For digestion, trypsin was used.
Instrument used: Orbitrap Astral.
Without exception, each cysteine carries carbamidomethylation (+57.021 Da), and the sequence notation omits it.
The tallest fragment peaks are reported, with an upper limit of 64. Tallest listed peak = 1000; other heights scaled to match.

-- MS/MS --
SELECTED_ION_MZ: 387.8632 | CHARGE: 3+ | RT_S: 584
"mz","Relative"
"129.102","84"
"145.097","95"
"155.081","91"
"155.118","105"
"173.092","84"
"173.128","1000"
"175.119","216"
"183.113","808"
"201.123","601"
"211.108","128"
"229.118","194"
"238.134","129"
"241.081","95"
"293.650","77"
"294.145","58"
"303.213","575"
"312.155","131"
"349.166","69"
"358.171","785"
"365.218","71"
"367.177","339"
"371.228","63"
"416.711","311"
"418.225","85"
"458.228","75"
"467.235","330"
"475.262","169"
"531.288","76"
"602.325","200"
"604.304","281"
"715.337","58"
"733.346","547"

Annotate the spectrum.
175.119 y1 +R | 303.213 y2 +K | 475.262 y4 +GD | 238.134 y4 2+ | 604.304 y5 +E | 733.346 y6 +E | 367.177 y6 2+ | 416.711 y7 2+ +V | 467.235 y8 2+ +T | 229.118 b2 +EV | 293.650 y5-H2O 2+ | 294.145 y5-NH3 2+ | 715.337 y6-H2O | 358.171 y6-H2O 2+ | 211.108 b2-H2O | 312.155 b3-H2O | 201.123 a2

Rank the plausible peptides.
- EVTVEEGDKR, probability 0.99